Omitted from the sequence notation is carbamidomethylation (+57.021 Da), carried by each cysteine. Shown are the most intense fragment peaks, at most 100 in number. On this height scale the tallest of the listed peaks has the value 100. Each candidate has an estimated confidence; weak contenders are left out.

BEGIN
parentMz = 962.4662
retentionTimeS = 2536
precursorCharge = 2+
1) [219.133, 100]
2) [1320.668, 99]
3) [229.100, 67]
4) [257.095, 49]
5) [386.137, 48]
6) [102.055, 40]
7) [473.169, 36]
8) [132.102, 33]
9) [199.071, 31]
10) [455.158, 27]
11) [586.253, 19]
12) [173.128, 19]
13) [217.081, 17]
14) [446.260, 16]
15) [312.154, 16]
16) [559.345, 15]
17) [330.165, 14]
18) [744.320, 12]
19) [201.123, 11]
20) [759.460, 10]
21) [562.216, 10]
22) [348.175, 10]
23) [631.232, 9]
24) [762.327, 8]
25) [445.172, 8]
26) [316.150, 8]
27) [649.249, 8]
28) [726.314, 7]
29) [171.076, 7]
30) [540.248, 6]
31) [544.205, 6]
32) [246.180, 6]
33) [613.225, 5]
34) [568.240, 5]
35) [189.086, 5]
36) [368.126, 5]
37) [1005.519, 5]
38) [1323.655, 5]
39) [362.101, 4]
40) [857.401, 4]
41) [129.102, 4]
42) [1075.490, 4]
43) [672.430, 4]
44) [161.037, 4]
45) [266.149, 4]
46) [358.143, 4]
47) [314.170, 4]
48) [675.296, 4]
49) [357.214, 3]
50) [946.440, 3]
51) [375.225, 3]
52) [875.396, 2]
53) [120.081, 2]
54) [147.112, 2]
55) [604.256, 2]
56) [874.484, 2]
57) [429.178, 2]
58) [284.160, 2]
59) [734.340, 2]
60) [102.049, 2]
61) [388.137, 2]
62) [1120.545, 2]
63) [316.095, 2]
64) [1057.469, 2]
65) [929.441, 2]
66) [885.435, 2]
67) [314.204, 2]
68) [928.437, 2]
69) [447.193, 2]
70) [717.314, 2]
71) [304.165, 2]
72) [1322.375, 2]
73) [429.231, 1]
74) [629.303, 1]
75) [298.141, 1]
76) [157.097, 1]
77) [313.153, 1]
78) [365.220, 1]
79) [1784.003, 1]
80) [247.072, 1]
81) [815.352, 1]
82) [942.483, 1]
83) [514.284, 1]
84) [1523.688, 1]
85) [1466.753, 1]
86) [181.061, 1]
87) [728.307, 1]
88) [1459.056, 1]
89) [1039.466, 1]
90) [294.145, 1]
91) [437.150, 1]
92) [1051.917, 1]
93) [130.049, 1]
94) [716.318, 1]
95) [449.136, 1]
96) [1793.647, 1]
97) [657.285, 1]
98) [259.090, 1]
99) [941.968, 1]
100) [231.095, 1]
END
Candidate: MDNSRSLDMDSIIAEVK
Reliability: strong, 90%
Runners-up: none
Calculated monoisotopic mass: 1922.9078 Da | Bond coverage: 12 of 16 | Source protein: Keratin, type II cytoskeletal 8 (KRT8, P05787) | Protein positions: 248-264 | Measured neutral mass: 1922.918 Da | Stretches of unproven order: M1-D2, N3-R5, S6-L7
Ion assignments: 102.055 E immonium; 129.102 y1-H2O; 147.112 y1; 246.180 y2; 247.072 b2; 357.214 y3-H2O; 375.225 y3; 429.231 y4-NH3; 446.260 y4; 559.345 y5; 604.256 b5; 672.430 y6; 759.460 y7; 874.484 y8; 1005.519 y9; 1120.545 y10; 1320.668 y12

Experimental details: Material from Homo sapiens was analysed. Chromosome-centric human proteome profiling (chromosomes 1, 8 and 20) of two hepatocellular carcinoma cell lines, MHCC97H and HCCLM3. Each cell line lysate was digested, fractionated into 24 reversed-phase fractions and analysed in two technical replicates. Recorded for this sample: run type: fraction series; strain: MHCC97H; material: cells; health: hepatocellular carcinoma; method: Q Exactive, data-dependent LC-MS/MS. Note that fragmentation was by HCD.